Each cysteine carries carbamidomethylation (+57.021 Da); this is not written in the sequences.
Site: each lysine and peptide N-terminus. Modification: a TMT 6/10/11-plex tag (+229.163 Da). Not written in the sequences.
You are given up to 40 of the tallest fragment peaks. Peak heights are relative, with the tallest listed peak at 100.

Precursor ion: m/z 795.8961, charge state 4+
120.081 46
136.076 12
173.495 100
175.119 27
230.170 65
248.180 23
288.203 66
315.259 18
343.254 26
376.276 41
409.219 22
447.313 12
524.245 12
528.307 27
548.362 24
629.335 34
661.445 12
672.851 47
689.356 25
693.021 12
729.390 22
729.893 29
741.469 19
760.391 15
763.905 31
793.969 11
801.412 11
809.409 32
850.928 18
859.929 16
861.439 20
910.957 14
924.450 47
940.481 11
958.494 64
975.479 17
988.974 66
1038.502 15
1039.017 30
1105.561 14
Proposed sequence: DLLNRVDSDSLCTEEVFPTAGAGTDLR, probability 0.98
Theoretical neutral mass: 3179.5608 Da; Explained intensity: 61%; Backbone bonds with an ion: 15 of 26; Precursor neutral mass: 3179.555 Da; Stretches of unproven order: D1-D7, S8-D9, G21-D25
Ions assigned:
imm F	120.081
y(1)	175.119
whole tag	230.170
y(2)	288.203
b(7)++	528.307
b(9)++	629.335
b(10)++	672.851
y(7)	689.356
b(11)++	729.390
b(11)++ isotope	729.893
y(8)	760.391
b(12)++	809.409
b(13)-H2O++	850.928
b(13)++	859.929
y(9)	861.439
b(14)++	924.450
y(10)-H2O	940.481
y(10)	958.494
b(15)++	988.974
b(16)++	1038.502
y(11)	1105.561

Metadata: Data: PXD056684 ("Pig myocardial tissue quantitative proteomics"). Material from Sus scrofa domesticus was analysed. The sample: strain: Large White; material: myocardial tissue. Enzyme used for proteolysis: trypsin. Measured on Orbitrap Fusion (HCD).